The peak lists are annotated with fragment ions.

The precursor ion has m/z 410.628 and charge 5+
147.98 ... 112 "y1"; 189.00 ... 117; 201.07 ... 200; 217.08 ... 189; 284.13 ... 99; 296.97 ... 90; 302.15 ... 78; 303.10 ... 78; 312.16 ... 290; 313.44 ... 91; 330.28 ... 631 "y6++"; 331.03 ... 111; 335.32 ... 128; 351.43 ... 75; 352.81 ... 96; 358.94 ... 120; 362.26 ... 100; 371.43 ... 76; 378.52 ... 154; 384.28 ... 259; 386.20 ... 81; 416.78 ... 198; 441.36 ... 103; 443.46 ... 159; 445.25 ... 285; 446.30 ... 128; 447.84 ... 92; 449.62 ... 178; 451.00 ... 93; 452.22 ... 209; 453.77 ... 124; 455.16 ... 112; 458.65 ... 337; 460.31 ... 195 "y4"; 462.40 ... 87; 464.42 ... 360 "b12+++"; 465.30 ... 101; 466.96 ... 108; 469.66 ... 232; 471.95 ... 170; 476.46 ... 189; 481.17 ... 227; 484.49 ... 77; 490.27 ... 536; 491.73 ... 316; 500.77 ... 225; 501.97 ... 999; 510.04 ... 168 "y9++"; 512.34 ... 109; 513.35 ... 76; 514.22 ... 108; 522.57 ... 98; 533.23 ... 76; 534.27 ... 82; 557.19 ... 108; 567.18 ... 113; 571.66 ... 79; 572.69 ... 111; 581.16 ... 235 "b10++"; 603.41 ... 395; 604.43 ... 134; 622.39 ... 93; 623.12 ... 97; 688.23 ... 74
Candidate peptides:
* DAGRRFKSLETEAKKLAE (0.90)
Modifications: none | Calculated monoisotopic mass: 2048.1015 Da | Share of listed intensity explained: 15% | Bond coverage: 5 of 17 | Measured neutral mass: 2048.104 Da | Stretches of unproven order: D1-L9, T11-E12, A13-K14, K15-A17

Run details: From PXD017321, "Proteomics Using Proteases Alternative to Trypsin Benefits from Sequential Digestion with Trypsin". In terms of species, the sample is from Schizosaccharomyces pombe OY26. Experimental condition: strain: oy26; material: whole cell lysate; extract: in-gel digest with AspN. Enzyme: Asp-N. The spectra come from LTQ Orbitrap Elite, and fragmentation was by CID. MS2 resolution: low (0.5 m/z tolerance).